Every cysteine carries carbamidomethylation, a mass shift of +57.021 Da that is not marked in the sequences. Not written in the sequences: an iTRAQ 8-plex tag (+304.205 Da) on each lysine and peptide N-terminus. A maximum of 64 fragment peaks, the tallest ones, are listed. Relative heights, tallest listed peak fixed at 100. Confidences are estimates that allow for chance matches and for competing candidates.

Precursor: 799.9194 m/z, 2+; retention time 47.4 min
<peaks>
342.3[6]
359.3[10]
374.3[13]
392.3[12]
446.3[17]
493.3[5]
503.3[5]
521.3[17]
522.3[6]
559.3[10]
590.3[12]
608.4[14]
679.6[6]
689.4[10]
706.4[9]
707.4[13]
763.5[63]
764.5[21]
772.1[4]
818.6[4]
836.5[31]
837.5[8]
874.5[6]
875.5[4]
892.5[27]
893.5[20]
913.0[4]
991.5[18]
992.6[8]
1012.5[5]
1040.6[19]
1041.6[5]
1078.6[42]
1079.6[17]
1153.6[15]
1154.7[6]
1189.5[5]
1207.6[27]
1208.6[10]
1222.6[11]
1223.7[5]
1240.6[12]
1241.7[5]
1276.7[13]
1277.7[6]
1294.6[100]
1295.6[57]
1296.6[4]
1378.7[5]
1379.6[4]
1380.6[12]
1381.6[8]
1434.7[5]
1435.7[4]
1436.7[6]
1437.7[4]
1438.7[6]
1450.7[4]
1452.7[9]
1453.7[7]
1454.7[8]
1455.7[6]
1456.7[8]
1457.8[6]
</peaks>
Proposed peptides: {"SESVEGFLSPSR": "99%"}
Mods: only the fixed ones
Monoisotopic mass: 1597.8255 Da
Precursor error: -0.8 ppm
Matched intensity: 61%
Cleavages seen: 9 of 11
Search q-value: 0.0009
Order taken from the database: P10-R12
Peak assignments: y(7)+ (763.5); y(10)+ (1078.6); b(5)+ (836.5); y(11)+ (1207.6); y(8)+ (892.5); y(7)+ M+1 (764.5); b(6)+ (893.5); b(7)+ (1040.6); y(9)+ (991.5); y(4)+ (446.3); b(2)+ (521.3); y(10)+ M+1 (1079.6); b(8)+ (1153.6); b(3)+ (608.4); b(4)+ (707.4); b(3)-H2O+ (590.3); b(1)+ (392.3); b(9)+ (1240.6); b(4)-H2O+ or y(6)-NH3+ (689.4); y(11)+ M+1 (1208.6); y(5)+ (559.3); y(3)+ (359.3); y(6)+ (706.4); b(5)+ M+1 (837.5); y(9)+ M+1 (992.6); b(2)+ M+1 (522.3); y(3)-NH3+ (342.3); y(8)-H2O+ (874.5); a(4)+ (679.6); b(8)+ M+1 (1154.7); b(7)+ M+1 (1041.6); a(7)+ (1012.5); b(2)-H2O+ (503.3); b(9)+ M+1 (1241.7); a(2)+ (493.3)

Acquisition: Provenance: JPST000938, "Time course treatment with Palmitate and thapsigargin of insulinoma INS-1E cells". The sample was prepared from Rattus rattus. Experimental condition: material: INS-1E insulinoma cells; strain: INS-1E. Digestion was done with trypsin. Recorded with CID fragmentation (instrument: LTQ Orbitrap Velos). Low-resolution MS/MS; allow 0.5 m/z on fragment masses.